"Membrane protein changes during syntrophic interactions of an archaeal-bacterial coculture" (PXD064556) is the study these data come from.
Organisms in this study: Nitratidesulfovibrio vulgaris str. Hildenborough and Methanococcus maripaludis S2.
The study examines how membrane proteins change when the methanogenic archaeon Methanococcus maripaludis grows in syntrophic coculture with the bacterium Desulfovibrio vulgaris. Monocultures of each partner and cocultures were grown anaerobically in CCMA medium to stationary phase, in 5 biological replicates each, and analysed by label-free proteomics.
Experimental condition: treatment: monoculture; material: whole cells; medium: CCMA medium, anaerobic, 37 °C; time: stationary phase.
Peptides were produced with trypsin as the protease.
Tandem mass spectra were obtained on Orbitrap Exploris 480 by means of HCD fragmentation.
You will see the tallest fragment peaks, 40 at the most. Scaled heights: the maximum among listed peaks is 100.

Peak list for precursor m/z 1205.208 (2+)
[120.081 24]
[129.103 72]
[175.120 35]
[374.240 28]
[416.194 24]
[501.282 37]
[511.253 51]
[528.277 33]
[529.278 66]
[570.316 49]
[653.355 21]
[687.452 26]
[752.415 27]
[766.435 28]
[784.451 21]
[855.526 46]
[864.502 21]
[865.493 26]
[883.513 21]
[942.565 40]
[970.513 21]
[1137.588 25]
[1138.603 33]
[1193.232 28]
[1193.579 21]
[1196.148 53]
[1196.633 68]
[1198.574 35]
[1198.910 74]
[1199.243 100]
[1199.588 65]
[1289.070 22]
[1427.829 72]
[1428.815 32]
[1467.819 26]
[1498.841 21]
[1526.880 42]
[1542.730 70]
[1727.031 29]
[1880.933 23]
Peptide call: VILDEITVVSGNKVSPLASINLK
P(correct): 0.90
Mods: none | Calculated mass: 2408.3890 Da | Explained intensity: 32% | Backbone bonds with an ion: 8 of 22 | Source protein: Putative (R)-citramalate synthase CimA (cimA, Q6LYH3) | Protein positions: 376-398 | Organism: Methanococcus maripaludis | Measured neutral mass: 2408.401 Da | Residues the ladder does not order: V1-E5, S10-V14, P16-I20, N21-K23
Peaks accounted for: 129.103 is y1-H2O | 374.240 is y3 | 570.316 is b5 | 766.435 is b7-H2O | 784.451 is b7 | 855.526 is y8 | 865.493 is b8-H2O | 883.513 is b8 | 942.565 is y9 | 1427.829 is y14 | 1467.819 is b14 | 1526.880 is y15 | 1727.031 is y17